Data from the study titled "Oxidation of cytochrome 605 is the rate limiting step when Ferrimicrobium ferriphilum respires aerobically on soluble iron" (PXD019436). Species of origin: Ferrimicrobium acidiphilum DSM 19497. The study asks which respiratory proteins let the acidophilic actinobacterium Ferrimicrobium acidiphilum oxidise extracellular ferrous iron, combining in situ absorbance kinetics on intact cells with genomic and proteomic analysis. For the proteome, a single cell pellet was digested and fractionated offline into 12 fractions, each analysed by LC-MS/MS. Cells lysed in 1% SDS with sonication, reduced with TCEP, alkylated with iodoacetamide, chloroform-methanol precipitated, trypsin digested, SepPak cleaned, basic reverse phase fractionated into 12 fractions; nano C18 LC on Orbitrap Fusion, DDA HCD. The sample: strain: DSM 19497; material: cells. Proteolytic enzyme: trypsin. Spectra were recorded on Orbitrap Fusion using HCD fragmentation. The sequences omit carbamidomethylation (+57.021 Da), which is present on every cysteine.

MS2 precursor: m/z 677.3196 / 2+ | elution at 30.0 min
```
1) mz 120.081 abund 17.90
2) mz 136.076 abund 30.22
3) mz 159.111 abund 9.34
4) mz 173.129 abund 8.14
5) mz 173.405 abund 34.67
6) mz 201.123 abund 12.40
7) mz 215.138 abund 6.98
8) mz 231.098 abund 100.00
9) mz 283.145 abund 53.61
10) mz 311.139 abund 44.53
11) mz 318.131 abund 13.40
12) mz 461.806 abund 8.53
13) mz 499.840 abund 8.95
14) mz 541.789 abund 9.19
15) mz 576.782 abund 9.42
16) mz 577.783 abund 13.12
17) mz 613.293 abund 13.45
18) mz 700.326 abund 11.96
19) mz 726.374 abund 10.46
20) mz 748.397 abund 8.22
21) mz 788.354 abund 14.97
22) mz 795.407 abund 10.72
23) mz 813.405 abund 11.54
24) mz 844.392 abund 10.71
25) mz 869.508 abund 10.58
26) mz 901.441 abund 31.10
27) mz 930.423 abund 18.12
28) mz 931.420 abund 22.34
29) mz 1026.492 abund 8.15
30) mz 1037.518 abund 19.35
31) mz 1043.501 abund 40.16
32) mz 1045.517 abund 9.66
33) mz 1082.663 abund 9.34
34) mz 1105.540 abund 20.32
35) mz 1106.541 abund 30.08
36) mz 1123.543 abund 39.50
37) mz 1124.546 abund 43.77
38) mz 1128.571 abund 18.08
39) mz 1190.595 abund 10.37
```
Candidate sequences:
1. YFLSSTHSLSPD [more likely than not]
Precursor neutral mass: 1352.625 Da
Peaks accounted for:
| m/z | ion |
|---|---|
| 231.10 | y2 |
| 318.13 | y3 |
| 930.42 | y9 |
| 1043.50 | y10 |
| 311.14 | b2 |
| 1123.54 | b10 |
| 1105.54 | b10-H2O |
| 283.15 | a2 |
| 173.13 | LS-CO internal |
| 201.12 | LS internal |
| 120.08 | imm F |
| 136.08 | imm Y |
| 1124.55 | b10 iso1 |